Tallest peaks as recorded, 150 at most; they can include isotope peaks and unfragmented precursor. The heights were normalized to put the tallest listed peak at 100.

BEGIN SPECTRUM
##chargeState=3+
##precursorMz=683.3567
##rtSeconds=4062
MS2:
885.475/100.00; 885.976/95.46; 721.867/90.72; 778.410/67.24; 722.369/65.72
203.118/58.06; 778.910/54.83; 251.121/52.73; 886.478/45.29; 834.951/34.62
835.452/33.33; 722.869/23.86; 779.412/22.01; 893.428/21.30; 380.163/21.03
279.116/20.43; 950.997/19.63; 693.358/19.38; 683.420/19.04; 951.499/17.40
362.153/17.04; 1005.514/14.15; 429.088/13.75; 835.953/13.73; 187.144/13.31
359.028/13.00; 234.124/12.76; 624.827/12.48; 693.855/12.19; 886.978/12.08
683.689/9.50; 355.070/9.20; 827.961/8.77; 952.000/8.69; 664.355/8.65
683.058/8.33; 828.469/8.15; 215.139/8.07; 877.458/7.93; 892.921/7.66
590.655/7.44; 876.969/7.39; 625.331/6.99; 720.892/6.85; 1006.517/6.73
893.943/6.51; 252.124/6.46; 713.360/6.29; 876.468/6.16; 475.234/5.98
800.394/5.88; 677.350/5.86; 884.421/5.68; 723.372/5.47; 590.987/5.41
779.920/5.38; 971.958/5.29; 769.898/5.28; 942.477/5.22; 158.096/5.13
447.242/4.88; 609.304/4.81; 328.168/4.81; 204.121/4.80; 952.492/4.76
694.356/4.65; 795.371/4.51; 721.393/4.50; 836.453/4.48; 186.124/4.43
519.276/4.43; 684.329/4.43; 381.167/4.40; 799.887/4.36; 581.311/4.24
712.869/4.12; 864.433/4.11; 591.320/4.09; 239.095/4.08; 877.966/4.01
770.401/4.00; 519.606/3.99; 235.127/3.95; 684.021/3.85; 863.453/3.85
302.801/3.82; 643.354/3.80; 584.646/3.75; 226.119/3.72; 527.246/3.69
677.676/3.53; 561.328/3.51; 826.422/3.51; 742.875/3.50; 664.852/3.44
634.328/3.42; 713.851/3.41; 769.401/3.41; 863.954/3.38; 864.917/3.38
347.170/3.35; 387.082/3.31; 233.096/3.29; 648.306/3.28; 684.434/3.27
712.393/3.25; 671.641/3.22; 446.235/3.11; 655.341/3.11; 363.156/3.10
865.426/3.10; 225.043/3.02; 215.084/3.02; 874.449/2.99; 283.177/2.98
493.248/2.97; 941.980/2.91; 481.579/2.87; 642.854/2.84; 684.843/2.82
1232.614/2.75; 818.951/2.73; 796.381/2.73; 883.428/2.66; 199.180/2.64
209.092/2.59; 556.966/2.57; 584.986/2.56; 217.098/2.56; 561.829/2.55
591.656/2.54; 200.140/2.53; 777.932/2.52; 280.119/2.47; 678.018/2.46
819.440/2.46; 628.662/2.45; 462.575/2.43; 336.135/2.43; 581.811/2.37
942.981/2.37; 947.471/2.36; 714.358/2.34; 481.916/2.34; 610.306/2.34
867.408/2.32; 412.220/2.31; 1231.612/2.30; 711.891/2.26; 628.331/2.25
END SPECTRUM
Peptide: FMTLLGHSRPIWYVGRD
Match confidence: 99%
Formula: C95H142N26O23S
Theoretical neutral mass: 2047.0462 Da
Precursor mass error: +1.0 ppm
Intensity explained: 70%
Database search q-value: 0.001
Protein: 2-oxoglutarate dehydrogenase-like, mitochondrial (Ogdhl, E9Q7L0)
Observed mass: 2047.048 Da
Peptide ends: one end was not made by the enzyme
Order not shown by the fragments: P10-I11, G15-D17
Annotated peaks: 347.17: y3; 446.24: y4; 609.30: y5; 795.37: y6; 1005.51: y8; 581.31: y9^2; 624.83: y10^2; 693.36: y11^2; 721.87: y12^2; 778.41: y13^2; 834.95: y14^2; 556.97: y14^3; 885.48: y15^2; 590.66: y15^3; 951.00: y16^2; 634.33: y16^3; 279.12: b2; 380.16: b3; 493.25: b4; 1231.61: y10-17; 713.36: y12-17^2; 769.40: y13-18^2; 769.90: y13-17^2; 876.47: y15-18^2; 876.97: y15-17^2; 942.48: y16-17^2; 362.15: b3-18; 475.23: b4-18; 251.12: a2; 677.35: prec-18^3; 677.68: prec-17^3; 187.14: int TL-28; 215.08: int MT-18; 215.14: int TL; 233.10: int MT; 252.12: a2 M+1; 280.12: b2 M+1; 363.16: b3-18 M+1; 381.17: b3 M+1; 581.81: y9^2 M+1; 590.99: y15^3 M+1; 591.32: y15^3 M+2; 591.66: y15^3 M+3; 610.31: y5 M+1; 625.33: y10^2 M+1; 693.86: y11^2 M+1; 694.36: y11^2 M+2; 722.37: y12^2 M+1; 722.87: y12^2 M+2; 723.37: y12^2 M+3; 770.40: y13-17^2 M+1; 778.91: y13^2 M+1; 779.41: y13^2 M+2; 779.92: y13^2 M+3; 796.38: y6 M+1; 835.45: y14^2 M+1; 835.95: y14^2 M+2; 836.45: y14^2 M+3; 885.98: y15^2 M+1; 886.48: y15^2 M+2; 886.98: y15^2 M+3; 942.98: y16-17^2 M+1; 951.50: y16^2 M+1; 952.00: y16^2 M+2; 1006.52: y8 M+1; 1232.61: y10-17 M+1

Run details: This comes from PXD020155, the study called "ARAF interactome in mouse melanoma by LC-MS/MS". This one is from Mus musculus. The sample: strain: NRAS-mutated mouse melanoma cells; material: cultured melanoma cells; medium: HAM F-12 with 10% fetal bovine serum; extract: anti-ARAF immunoprecipitation, on-bead tryptic digest. Digestion of the proteins employed trypsin. The measurements used Q Exactive HF-X as the mass spectrometer and HCD for fragmentation.